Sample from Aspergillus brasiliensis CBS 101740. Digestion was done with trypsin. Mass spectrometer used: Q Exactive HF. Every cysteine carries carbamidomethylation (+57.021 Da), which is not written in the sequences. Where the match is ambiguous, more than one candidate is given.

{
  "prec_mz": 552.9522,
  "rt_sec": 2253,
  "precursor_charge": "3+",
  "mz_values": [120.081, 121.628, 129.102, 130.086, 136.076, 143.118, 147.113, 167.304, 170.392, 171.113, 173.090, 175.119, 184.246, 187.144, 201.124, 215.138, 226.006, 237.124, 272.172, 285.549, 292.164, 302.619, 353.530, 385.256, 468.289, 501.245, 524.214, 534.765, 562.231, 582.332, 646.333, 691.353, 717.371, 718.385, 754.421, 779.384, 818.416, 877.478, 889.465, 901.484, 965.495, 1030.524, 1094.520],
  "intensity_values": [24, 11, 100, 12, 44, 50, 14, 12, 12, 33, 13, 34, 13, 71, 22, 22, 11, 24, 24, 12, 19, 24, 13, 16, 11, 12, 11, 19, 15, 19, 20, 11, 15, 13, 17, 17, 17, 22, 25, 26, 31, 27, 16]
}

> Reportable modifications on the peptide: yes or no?
Yes, the following: oxidation on M11.

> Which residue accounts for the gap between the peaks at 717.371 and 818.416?
The interval measures 101.045 and matches threonine (T), residue mass 101.048.

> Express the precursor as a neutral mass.
Neutral mass = 3 × (m/z − 1.00728) = 1655.835 Da.

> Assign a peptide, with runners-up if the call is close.
VATYKEFTANM[+15.9949]LPR [99%]

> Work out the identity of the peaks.
120.081: immonium F; 136.076: immonium Y; 143.118: a2; 171.113: b2; 175.119: y1; 272.172: y2; 385.256: y3; 468.289: y4-CH4SO; 582.332: y5-CH4SO; 646.333: y5; 717.371: y6; 754.421: y7-CH4SO; 779.384: y13²⁺; 818.416: y7; 901.484: y8-CH4SO; 965.495: y8; 1094.520: y9